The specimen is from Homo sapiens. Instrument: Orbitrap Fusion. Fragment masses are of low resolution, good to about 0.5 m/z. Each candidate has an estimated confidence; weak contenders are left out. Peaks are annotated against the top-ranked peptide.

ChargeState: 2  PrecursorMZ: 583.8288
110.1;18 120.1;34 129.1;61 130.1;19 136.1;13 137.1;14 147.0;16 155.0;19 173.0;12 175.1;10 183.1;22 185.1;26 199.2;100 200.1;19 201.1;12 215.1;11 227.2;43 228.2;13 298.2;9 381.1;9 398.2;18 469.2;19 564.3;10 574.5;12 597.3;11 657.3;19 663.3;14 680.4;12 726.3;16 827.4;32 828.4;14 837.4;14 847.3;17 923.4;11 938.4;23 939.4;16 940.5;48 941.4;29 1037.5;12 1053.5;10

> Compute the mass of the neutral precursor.
The calculation (m/z − 1.00728) × 2 returns 1165.643 Da.

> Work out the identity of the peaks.
199.2: a2
940.5: y8
227.2: b2
827.4: y7
941.4: y8 iso1
469.2: y4
155.0: y1
398.2: y3
726.3: y6
137.1: y1-H2O
828.4: y7 iso1
680.4: b6-H2O
923.4: y8-NH3
597.3: y5
1053.5: y9
381.1: y3-NH3

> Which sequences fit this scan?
{"IILTEQANEK(+8.01)": "very strong"}